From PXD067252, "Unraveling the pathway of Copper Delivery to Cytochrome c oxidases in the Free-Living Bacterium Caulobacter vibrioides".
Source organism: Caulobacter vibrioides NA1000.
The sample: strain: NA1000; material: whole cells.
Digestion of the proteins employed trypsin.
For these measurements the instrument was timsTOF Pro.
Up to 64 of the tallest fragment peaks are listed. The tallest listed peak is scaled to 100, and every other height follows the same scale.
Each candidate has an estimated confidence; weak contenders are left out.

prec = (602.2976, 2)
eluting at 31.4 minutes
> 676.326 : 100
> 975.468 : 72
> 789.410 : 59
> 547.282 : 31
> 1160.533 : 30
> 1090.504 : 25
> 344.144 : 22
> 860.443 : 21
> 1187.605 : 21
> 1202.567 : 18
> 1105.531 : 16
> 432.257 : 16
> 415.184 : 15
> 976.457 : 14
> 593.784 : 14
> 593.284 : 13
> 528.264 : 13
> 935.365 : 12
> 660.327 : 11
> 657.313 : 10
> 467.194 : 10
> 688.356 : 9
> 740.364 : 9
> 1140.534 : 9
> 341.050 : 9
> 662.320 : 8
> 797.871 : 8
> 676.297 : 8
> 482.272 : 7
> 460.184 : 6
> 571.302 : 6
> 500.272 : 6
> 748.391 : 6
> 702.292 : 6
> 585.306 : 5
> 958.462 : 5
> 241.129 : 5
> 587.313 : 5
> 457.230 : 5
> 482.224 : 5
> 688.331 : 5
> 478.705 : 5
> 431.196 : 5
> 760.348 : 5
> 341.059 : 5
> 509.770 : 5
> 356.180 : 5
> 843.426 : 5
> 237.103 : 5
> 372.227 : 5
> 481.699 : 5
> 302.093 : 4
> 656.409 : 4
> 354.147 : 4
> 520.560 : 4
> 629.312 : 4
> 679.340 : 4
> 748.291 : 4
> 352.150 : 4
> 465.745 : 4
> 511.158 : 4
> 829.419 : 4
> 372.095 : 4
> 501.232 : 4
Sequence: IDDALEDSLGR
Assignment confidence: 99%
Modifications: none
Calculated mass: 1202.5779 Da
Bonds covered: 7 of 10
Precursor neutral mass: 1202.581 Da
Interpreted peaks:
> 676.326 : 100 <y6>
> 975.468 : 72 <y9>
> 789.410 : 59 <y7>
> 547.282 : 31 <y5>
> 1160.533 : 30 <unknown>
> 1090.504 : 25 <y10>
> 344.144 : 22 <b3>
> 860.443 : 21 <y8>
> 1187.605 : 21 <unknown>
> 1202.567 : 18 <unknown>
> 1105.531 : 16 <unknown>
> 432.257 : 16 <y4>
> 415.184 : 15 <b4>
> 976.457 : 14 <unknown>
> 593.784 : 14 <precursor-NH3++>
> 593.284 : 13 <precursor-H2O++>
> 528.264 : 13 <b5>
> 935.365 : 12 <unknown>
> 660.327 : 11 <unknown>
> 657.313 : 10 <b6>
> 467.194 : 10 <unknown>
> 688.356 : 9 <unknown>
> 740.364 : 9 <unknown>
> 1140.534 : 9 <unknown>
> 341.050 : 9 <unknown>
> 662.320 : 8 <unknown>
> 797.871 : 8 <unknown>
> 676.297 : 8 <unknown>
> 482.272 : 7 <unknown>
> 460.184 : 6 <unknown>
> 571.302 : 6 <unknown>
> 500.272 : 6 <a5>
> 748.391 : 6 <unknown>
> 702.292 : 6 <unknown>
> 585.306 : 5 <unknown>
> 958.462 : 5 <y9-NH3>
> 241.129 : 5 <unknown>
> 587.313 : 5 <unknown>
> 457.230 : 5 <unknown>
> 482.224 : 5 <unknown>
> 688.331 : 5 <unknown>
> 478.705 : 5 <unknown>
> 431.196 : 5 <unknown>
> 760.348 : 5 <unknown>
> 341.059 : 5 <unknown>
> 509.770 : 5 <unknown>
> 356.180 : 5 <unknown>
> 843.426 : 5 <y8-NH3>
> 237.103 : 5 <unknown>
> 372.227 : 5 <unknown>
> 481.699 : 5 <unknown>
> 302.093 : 4 <unknown>
> 656.409 : 4 <unknown>
> 354.147 : 4 <unknown>
> 520.560 : 4 <unknown>
> 629.312 : 4 <a6>
> 679.340 : 4 <unknown>
> 748.291 : 4 <unknown>
> 352.150 : 4 <unknown>
> 465.745 : 4 <unknown>
> 511.158 : 4 <unknown>
> 829.419 : 4 <unknown>
> 372.095 : 4 <unknown>
> 501.232 : 4 <unknown>